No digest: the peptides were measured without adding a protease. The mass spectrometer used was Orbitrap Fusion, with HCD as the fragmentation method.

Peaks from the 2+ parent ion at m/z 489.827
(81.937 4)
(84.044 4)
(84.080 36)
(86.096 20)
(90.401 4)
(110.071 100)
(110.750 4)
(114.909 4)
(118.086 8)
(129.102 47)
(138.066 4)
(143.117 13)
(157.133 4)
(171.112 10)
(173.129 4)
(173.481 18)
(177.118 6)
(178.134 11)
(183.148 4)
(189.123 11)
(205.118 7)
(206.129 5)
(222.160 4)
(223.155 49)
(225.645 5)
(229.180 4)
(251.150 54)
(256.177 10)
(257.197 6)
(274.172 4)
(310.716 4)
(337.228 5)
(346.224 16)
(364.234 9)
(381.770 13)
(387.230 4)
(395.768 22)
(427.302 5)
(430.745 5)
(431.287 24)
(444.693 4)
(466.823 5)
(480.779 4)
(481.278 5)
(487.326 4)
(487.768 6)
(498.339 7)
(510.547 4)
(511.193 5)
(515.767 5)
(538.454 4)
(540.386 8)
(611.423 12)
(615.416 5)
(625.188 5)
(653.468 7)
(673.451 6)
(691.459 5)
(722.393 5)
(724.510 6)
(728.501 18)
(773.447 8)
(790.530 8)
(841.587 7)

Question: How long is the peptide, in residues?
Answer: 9 residues.

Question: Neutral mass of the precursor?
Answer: The neutral mass is 977.639 Da, from (m/z − 1.00728) × 2.

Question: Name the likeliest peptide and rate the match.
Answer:
1. HLIKKAVAV [99%]

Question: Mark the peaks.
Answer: 118.086 -> y1 +V | 189.123 -> y2 +A | 487.326 -> y5 +KAV | 615.416 -> y6 +K | 728.501 -> y7 +I | 841.587 -> y8 +L | 251.150 -> b2 +HL | 364.234 -> b3 +I | 310.716 -> b5²⁺ +KK | 691.459 -> b6 +A | 790.530 -> b7 +V | 395.768 -> b7²⁺ | 431.287 -> b8²⁺ +A | 171.112 -> y2-H2O | 346.224 -> b3-H2O | 673.451 -> b6-H2O | 337.228 -> b6-H2O²⁺ | 223.155 -> a2 | 257.197 -> int. KK | 427.302 -> int. KKAV | 84.080 -> imm(K-NH3) | 86.096 -> imm(L/I) | 110.071 -> imm(H)

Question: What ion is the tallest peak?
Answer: m/z 110.071 corresponds to imm(H), i.e. the immonium ion of histidine.

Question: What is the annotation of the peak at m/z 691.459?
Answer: What appears at m/z 691.459 is b6, namely the first 6 residues (HLIKKA), charge 1+.